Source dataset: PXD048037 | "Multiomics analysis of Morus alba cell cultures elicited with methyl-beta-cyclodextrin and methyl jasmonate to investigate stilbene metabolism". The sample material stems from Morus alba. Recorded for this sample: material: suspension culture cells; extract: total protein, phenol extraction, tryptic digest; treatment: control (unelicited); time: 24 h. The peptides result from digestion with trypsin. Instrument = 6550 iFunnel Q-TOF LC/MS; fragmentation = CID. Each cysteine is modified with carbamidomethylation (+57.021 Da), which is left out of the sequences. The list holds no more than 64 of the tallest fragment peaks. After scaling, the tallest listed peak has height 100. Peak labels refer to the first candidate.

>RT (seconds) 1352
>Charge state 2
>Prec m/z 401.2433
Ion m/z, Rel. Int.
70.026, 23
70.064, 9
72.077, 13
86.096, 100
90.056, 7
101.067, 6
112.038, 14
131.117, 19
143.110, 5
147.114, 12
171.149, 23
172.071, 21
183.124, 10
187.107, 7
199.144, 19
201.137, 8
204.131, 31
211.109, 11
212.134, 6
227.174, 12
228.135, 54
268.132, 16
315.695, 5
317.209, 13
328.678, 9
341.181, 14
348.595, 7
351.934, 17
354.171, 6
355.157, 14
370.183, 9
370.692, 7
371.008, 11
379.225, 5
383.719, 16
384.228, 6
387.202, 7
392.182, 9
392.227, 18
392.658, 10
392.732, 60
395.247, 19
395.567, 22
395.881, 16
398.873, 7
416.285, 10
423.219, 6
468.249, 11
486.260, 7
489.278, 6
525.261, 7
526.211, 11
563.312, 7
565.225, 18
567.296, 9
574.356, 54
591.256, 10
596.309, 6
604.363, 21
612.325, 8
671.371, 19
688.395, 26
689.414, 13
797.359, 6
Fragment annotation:
147.114 → y1
204.131 → y2
416.285 → y4
574.356 → y6
688.395 → y7
228.135 → b2
187.107 → y2-NH3
671.371 → y7-NH3
211.109 → b2-NH3
268.132 → b3-NH3
468.249 → b5-NH3
392.732 → precursor-NH3 2+
172.071 → int. NG
86.096 → imm. L/I
Peptide candidates:
1) LNGTVIGK (probable, 90%)
Molecular formula: C35H64N10O11; Mass error: -4.4 ppm; Intensity explained: 44%; Backbone bonds with an ion: 5 of 7; Residues whose order the peaks leave open: G3-T4, V5-I6